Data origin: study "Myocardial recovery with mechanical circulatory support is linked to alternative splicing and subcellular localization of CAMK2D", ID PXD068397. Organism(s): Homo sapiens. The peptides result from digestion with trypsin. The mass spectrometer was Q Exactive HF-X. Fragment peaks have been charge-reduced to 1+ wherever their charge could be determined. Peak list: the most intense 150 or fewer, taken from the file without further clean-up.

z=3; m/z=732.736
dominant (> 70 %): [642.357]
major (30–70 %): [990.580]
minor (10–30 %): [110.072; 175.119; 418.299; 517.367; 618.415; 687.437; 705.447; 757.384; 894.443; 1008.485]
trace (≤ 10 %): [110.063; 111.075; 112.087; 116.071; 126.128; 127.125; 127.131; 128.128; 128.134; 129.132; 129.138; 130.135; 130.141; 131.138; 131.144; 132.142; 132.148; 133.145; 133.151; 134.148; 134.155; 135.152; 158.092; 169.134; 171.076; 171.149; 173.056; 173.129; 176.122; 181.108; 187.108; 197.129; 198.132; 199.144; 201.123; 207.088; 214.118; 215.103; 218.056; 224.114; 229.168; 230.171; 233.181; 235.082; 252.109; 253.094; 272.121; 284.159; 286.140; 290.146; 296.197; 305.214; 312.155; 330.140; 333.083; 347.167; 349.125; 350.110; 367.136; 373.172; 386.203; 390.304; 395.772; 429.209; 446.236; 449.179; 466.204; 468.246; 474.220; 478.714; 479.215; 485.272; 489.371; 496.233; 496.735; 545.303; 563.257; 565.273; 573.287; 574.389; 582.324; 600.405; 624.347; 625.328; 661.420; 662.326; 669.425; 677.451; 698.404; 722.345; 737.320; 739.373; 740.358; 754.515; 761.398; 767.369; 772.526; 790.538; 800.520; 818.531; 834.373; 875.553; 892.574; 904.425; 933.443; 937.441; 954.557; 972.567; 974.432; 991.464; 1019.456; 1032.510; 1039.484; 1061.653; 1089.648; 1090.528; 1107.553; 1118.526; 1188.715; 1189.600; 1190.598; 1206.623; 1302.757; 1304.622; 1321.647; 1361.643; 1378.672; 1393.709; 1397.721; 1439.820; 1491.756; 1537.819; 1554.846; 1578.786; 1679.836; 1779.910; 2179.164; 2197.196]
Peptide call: [TMTpro]-LVTSIGDVVNHDPVVGDR
Match confidence: 0.99
Explained intensity: 90%; Cleavages seen: 17 of 17; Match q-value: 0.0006; Observed mass: 2195.186 Da; Order not shown by the fragments: none
Labelled peaks: 110.07: Imm-H; 111.08: Imm-H M+1; 112.09: Imm-R-NH3; 126.13: reporter; 127.13: reporter; 127.13: reporter; 128.13: reporter; 128.13: reporter; 129.13: reporter; 129.14: reporter; 130.14: reporter; 130.14: reporter; 131.14: reporter; 131.14: reporter; 132.14: reporter; 132.15: reporter; 133.15: reporter; 133.15: reporter; 134.15: reporter; 134.16: reporter; 135.15: reporter; 158.09: y1-NH3; 169.13: PV-CO internal; 171.15: VV-CO internal; 173.06: GD internal; 173.13: VT-CO internal; 175.12: y1; 176.12: y1 M+1; 187.11: DV-CO internal; 197.13: PV internal; 198.13: PV internal M+1; 199.14: VV internal; 201.12: VT internal; 214.12: VN internal; 215.10: DV internal; 224.11: NH-CO internal; 252.11: NH internal; 253.09: HD internal; 286.14: IGD internal; 290.15: y2; 296.20: PVV internal; 305.21: tag ion; 312.16: DPV internal; 330.14: y3-NH3; 347.17: y3; 367.14: NHD internal; 373.17: SIGD internal; 390.30: a1; 418.30: b1; 429.21: y4-NH3; 446.24: y4; 466.20: VNHD internal; 468.25: PVVGD internal; 489.37: a2; 496.23: y9-NH3^2; 496.74: y9-NH3^2 M+1; 517.37: b2; 545.30: y5; 600.41: b3-H2O; 618.42: b3; 624.35: y6-H2O; 625.33: y6-NH3; 642.36: y6; 677.45: a4; 687.44: b4-H2O; 705.45: b4; 739.37: y7-H2O; 740.36: y7-NH3; 757.38: y7; 790.54: a5; 800.52: b5-H2O; 818.53: b5; 875.55: b6; 894.44: y8; 972.57: b7-H2O; 990.58: b7; 991.46: y9-NH3; 1008.49: y9; 1061.65: a8; 1089.65: b8; 1090.53: y10-NH3; 1107.55: y10; 1188.72: b9; 1189.60: y11-NH3; 1190.60: y11-NH3 M+1; 1206.62: y11; 1302.76: b10; 1304.62: y12-NH3; 1321.65: y12; 1361.64: y13-NH3; 1378.67: y13; 1439.82: b11; 1491.76: y14; 1537.82: b12-NH3; 1554.85: b12; 1578.79: y15; 1679.84: y16